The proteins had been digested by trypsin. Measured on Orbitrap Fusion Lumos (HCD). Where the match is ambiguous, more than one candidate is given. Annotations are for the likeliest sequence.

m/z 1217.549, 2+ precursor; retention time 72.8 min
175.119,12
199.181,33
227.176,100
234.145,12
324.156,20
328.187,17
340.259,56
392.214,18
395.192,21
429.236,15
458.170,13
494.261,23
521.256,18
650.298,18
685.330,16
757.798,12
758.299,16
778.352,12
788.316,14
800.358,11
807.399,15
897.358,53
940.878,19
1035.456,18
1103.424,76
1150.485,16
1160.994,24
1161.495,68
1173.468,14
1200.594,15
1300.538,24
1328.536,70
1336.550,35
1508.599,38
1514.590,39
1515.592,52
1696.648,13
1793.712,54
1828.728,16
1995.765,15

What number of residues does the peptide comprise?
A total of 23 residues.

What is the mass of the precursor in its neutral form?
Take the m/z, subtract 1.00728, multiply what remains by 2, and you get 2433.083 Da.

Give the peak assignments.
234.15 [y(2) +SK], 392.21 [y(4) +GT], 521.26 [y(5) +E], 650.30 [y(6) +E], 778.35 [y(7) +Q], 1035.46 [y(9) +EQ], 1150.49 [y(10) +D], 1336.55 [y(12) +GE], 1508.60 [y(14) +GD], 1696.65 [y(16) +GM], 1793.71 [y(17) +P], 897.36 [y(17) 2+], 940.88 [y(18) 2+ +S], 1995.77 [y(19) +D], 1160.99 [y(22) 2+ +LLV], 227.18 [b(2) +IL], 340.26 [b(3) +L], 199.18 [a(2)], 328.19 [int(LVD)], 458.17 [int(PGMGD)]

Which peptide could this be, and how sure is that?
ILLVDSPGMGDGEDEQQEEGTSK
Reliability: almost certain, 99%
Could also be: none

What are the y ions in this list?
y2, y4, y5, y6, y7, y9, y10, y12, y14, y16, y17, y18, y19 and y22.

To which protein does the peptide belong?
General transcription factor 3C polypeptide 4 (Gtf3c4, Q8BMQ2), residues 602 to 624.